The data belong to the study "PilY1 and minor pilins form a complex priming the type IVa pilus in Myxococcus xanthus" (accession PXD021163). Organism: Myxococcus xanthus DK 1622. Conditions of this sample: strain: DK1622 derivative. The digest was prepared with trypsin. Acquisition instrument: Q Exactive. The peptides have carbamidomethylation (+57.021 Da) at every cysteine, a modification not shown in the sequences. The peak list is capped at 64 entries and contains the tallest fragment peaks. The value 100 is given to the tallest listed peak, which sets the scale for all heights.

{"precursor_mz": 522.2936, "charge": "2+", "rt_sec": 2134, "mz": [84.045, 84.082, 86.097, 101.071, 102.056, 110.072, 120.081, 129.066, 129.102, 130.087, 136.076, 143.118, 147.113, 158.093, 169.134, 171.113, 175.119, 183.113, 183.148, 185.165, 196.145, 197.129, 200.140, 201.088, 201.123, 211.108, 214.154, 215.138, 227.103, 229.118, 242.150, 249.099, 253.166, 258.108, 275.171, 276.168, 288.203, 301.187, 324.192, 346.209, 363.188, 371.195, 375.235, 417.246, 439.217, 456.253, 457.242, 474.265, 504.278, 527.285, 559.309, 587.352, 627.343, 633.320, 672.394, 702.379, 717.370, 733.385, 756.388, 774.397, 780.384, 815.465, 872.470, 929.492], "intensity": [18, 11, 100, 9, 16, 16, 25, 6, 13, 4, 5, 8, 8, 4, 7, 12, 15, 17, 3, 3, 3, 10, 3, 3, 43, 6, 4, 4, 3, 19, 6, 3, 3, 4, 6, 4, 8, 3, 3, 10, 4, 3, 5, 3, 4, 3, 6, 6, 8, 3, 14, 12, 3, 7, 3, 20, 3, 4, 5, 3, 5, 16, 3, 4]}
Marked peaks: y1 +K at 147.11, y3 +GA at 275.17, y4 +A at 346.21, y5 +Q at 474.27, y6 +I at 587.35, y7 +D at 702.38, y8 +L at 815.47, b2 +EV at 229.12, y1-H2O at 129.10, y1-NH3 at 130.09, y5-NH3 at 457.24, b2-H2O at 211.11, b3-H2O at 324.19, b4-H2O at 439.22, a1 at 102.06, a2 at 201.12, int(AG) at 129.07, int(IQ-CO) at 214.15, int(IQ) at 242.15, imm(E-H2O) at 84.05, imm(K-NH3) at 84.08, imm(L/I) at 86.10, imm(Q) at 101.07
First choice: EVLDIQAGAK (prob. 90%)
Modifications: none
Chemical formula: C45H78N12O16
Precursor error: +6.5 ppm
Cleavages seen: 7 of 9
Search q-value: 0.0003
Protein's organism: Myxococcus xanthus
Observed mass: 1042.573 Da
Residues whose order the peaks leave open: E1-V2, G8-A9
Likely interfering peptide: KATPEEQFEEVTR (3+, m/z 521.93): y1 at 175.12, b2 at 200.14, y2 at 276.17, b3 at 301.19, y3 at 375.24, y4 at 504.28, b5 at 527.29, y5 at 633.32, y6 at 780.38